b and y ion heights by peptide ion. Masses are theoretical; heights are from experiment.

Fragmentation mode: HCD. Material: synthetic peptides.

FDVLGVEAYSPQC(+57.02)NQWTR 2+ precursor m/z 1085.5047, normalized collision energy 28
moz = 175.119 rel_int = 3 assignment = y1
moz = 263.103 rel_int = 16 assignment = b2
moz = 276.167 rel_int = 4 assignment = y2
moz = 362.171 rel_int = 30 assignment = b3
moz = 462.246 rel_int = 4 assignment = y3
moz = 532.277 rel_int = 15 assignment = b5
moz = 631.345 rel_int = 10 assignment = b6
moz = 704.347 rel_int = 3 assignment = y5
moz = 760.388 rel_int = 9 assignment = b7
moz = 831.425 rel_int = 9 assignment = b8
moz = 864.378 rel_int = 9 assignment = y6
moz = 994.488 rel_int = 5 assignment = b9
moz = 1081.520 rel_int = 4 assignment = b10
moz = 1089.489 rel_int = 100 assignment = y8
moz = 1176.521 rel_int = 89 assignment = y9
moz = 1339.585 rel_int = 55 assignment = y10
moz = 1410.622 rel_int = 50 assignment = y11
moz = 1539.665 rel_int = 61 assignment = y12
moz = 1638.733 rel_int = 9 assignment = y13
moz = 1695.754 rel_int = 25 assignment = y14

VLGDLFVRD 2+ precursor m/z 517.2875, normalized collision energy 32
moz = 213.160 rel_int = 14 assignment = b2
moz = 270.181 rel_int = 2 assignment = b3
moz = 290.146 rel_int = 3 assignment = y2
moz = 385.208 rel_int = 2 assignment = b4
moz = 389.214 rel_int = 3 assignment = y3
moz = 536.283 rel_int = 11 assignment = y4
moz = 649.367 rel_int = 25 assignment = y5
moz = 764.394 rel_int = 9 assignment = y6
moz = 821.415 rel_int = 100 assignment = y7
moz = 934.499 rel_int = 22 assignment = y8

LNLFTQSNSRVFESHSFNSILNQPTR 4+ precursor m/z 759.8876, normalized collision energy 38
moz = 175.119 rel_int = 49 assignment = y1
moz = 228.134 rel_int = 100 assignment = b2
moz = 276.167 rel_int = 3 assignment = y2
moz = 341.218 rel_int = 12 assignment = b3
moz = 373.219 rel_int = 26 assignment = y3
moz = 501.278 rel_int = 9 assignment = y4
moz = 615.321 rel_int = 25 assignment = y5
moz = 707.365 rel_int = 4 assignment = y12(2+)
moz = 728.405 rel_int = 47 assignment = y6
moz = 815.403 rel_int = 3 assignment = y14(2+)
moz = 841.489 rel_int = 14 assignment = y7
moz = 850.421 rel_int = 3 assignment = y22(3+)
moz = 918.468 rel_int = 4 assignment = b8
moz = 928.521 rel_int = 22 assignment = y8
moz = 1005.500 rel_int = 4 assignment = b9
moz = 1042.564 rel_int = 29 assignment = y9
moz = 1060.038 rel_int = 3 assignment = y18(2+)
moz = 1098.527 rel_int = 3 assignment = b19(2+)
moz = 1160.575 rel_int = 6 assignment = y20(2+)
moz = 1189.632 rel_int = 29 assignment = y10
moz = 1224.604 rel_int = 4 assignment = y21(2+)
moz = 1275.128 rel_int = 7 assignment = y22(2+)
moz = 1276.664 rel_int = 30 assignment = y11

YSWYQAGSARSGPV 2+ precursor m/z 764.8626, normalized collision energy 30
moz = 215.139 rel_int = 23 assignment = y2
moz = 251.103 rel_int = 9 assignment = b2
moz = 437.182 rel_int = 22 assignment = b3
moz = 515.294 rel_int = 8 assignment = y5
moz = 546.775 rel_int = 4 assignment = y11(2+)
moz = 586.331 rel_int = 14 assignment = y6
moz = 600.245 rel_int = 6 assignment = b4
moz = 639.815 rel_int = 5 assignment = y12(2+)
moz = 673.363 rel_int = 16 assignment = y7
moz = 730.384 rel_int = 100 assignment = y8
moz = 799.341 rel_int = 4 assignment = b6
moz = 801.421 rel_int = 96 assignment = y9
moz = 929.480 rel_int = 72 assignment = y10
moz = 1092.543 rel_int = 51 assignment = y11
moz = 1278.623 rel_int = 8 assignment = y12
moz = 1314.586 rel_int = 5 assignment = b12

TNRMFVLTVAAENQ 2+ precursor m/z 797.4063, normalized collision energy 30
moz = 147.076 rel_int = 100 assignment = y1
moz = 216.098 rel_int = 3 assignment = b2
moz = 261.119 rel_int = 59 assignment = y2
moz = 372.199 rel_int = 4 assignment = b3
moz = 390.162 rel_int = 9 assignment = y3
moz = 461.199 rel_int = 11 assignment = y4
moz = 482.258 rel_int = 17 assignment = b8(2+)
moz = 503.239 rel_int = 5 assignment = b4
moz = 531.792 rel_int = 14 assignment = b9(2+)
moz = 532.236 rel_int = 12 assignment = y5
moz = 650.308 rel_int = 11 assignment = b5
moz = 732.352 rel_int = 7 assignment = y7
moz = 749.376 rel_int = 25 assignment = b6
moz = 862.460 rel_int = 34 assignment = b7
moz = 963.508 rel_int = 31 assignment = b8
moz = 1062.576 rel_int = 43 assignment = b9
moz = 1133.614 rel_int = 44 assignment = b10
moz = 1204.651 rel_int = 33 assignment = b11
moz = 1333.693 rel_int = 38 assignment = b12
moz = 1447.736 rel_int = 12 assignment = b13